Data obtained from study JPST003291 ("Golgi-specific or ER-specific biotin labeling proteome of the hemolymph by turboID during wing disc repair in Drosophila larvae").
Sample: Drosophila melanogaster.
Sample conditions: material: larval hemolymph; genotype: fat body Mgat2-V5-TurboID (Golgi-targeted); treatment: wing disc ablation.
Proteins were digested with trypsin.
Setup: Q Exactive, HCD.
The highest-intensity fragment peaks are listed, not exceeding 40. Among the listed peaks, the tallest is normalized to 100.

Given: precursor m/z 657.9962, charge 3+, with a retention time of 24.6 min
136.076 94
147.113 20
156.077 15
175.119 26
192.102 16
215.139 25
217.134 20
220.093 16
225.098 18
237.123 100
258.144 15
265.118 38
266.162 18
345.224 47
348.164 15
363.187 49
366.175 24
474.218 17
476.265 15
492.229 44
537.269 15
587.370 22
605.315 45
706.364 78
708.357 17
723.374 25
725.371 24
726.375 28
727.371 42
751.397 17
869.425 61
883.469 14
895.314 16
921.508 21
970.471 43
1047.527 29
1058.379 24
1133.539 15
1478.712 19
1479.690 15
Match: LN[+0.9840]HKPFTYTYTIESEK
Estimated probability: 0.95
Could also be: none close
Modifications: deamidation on N2; Calculated monoisotopic mass: 1970.9626 Da; Cleavages seen: 10 of 15; Taxon: Drosophila melanogaster; Measured neutral mass: 1970.967 Da
Identified fragments: 237.12 (internal-TY-CO), 136.08 (immonium Y), 706.36 (y6), 869.43 (y7), 363.19 (y3), 605.32 (y5), 492.23 (y4), 970.47 (y8), 265.12 (internal-TY), 215.14 (internal-TI), 366.18 (b3), 147.11 (y1), 1478.71 (y12), 266.16 (internal-HK), 474.22 (y4-H2O), 348.16 (b3-H2O), 476.27 (b4-H2O), 258.14 (y2-H2O), 1133.54 (y9)